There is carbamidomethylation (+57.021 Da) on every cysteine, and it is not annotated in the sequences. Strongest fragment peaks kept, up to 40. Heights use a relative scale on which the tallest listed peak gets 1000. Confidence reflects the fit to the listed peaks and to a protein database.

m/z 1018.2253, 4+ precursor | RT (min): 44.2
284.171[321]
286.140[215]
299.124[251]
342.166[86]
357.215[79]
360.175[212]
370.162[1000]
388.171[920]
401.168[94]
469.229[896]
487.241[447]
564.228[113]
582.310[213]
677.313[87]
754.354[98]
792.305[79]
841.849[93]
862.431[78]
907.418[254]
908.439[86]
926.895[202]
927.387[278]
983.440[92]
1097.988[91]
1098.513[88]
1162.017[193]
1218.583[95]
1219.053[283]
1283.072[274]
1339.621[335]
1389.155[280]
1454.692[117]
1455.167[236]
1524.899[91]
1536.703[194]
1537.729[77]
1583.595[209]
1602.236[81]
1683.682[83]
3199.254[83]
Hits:
  GAEIVLDGVEYM[Oxidation]VLELEDILGIVGSGSCCHTNSHDHK (confidence 90%)
Mods: oxidation on M12
Calculated mass: 4068.8867 Da
Error: -3.6 ppm
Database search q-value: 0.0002
Source protein: 10 kDa chaperonin (hspA, Q6A0R4)
Taxon: Helicobacter pylori
Stretches of unproven order: G1-M12, E15-L16, E17-I19, G21-I22, G24-D35, H36-K37
Assignments:
y2 284.171
y14 1583.595
y14(2+) 792.305
y15(2+) 841.849
y17(2+) 926.895
y18(2+) 983.440
y21(2+) 1162.017
y23(2+) 1283.072
y24(2+) 1339.621
y25(2+) 1389.155
int(LDG) 286.140
int(IVGS) 357.215
int(DGVE) 401.168

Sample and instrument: Experimental condition: organism: Helicobacter pylori. Proteolytic enzyme: trypsin.